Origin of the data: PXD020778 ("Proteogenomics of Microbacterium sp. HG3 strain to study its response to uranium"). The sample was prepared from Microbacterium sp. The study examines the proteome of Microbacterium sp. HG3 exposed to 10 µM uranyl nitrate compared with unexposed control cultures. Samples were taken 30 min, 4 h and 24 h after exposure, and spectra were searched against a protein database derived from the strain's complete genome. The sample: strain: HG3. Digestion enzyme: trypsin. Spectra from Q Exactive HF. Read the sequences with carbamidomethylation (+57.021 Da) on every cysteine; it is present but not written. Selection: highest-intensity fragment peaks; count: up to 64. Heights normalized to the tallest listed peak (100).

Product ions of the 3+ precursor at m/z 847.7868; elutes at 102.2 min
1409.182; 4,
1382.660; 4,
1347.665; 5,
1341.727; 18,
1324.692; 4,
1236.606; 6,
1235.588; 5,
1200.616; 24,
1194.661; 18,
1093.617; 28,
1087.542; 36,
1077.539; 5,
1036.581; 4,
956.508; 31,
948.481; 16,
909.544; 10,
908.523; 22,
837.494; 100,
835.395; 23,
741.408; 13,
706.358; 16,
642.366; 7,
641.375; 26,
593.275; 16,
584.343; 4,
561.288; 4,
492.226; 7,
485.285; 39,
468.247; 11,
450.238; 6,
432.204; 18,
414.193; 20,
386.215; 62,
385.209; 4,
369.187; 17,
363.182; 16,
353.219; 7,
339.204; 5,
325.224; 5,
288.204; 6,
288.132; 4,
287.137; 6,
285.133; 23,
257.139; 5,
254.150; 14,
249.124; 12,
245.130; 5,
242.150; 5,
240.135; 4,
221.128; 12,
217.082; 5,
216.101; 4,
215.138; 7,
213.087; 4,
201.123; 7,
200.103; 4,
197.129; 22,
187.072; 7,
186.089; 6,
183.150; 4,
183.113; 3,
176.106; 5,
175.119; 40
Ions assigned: 175.12 y1 +R, 386.22 y3 +PN, 485.29 y4 +V, 584.34 y5 +V, 641.38 y6 +G, 837.49 y8 +PV, 908.52 y9 +A, 1036.58 y10 +Q, 1093.62 y11 +G, 1194.66 y12 +T, 1341.73 y13 +F, 285.13 b2 +HF, 432.20 b3 +F, 741.41 b6 +PLV, 956.51 b9 +SGA, 1087.54 b10 +M, 1200.62 b11 +I, 369.19 y3-NH3, 468.25 y4-NH3, 1324.69 y13-NH3, 414.19 b3-H2O, 257.14 a2, 186.09 internal GQ, 197.13 internal PV, 200.10 internal QA, 221.13 internal FT-CO, 245.13 internal FP, 249.12 internal FT, 254.15 internal PVG, 287.14 internal TGQ, 353.22 internal PVGV
Candidate: HFFPLVSGAMIFTGQAPVGVVPNR
ID confidence: 99%
Chemical formula: C119H181N31O29S
Monoisotopic mass: 2540.3362 Da
Precursor mass error: +0.9 ppm
Intensity explained: 74%
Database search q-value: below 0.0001
Neutral mass: 2540.339 Da
Order not fixed by the main ion series: H1-F2, P4-V6, S7-A9, P17-V18, P22-N23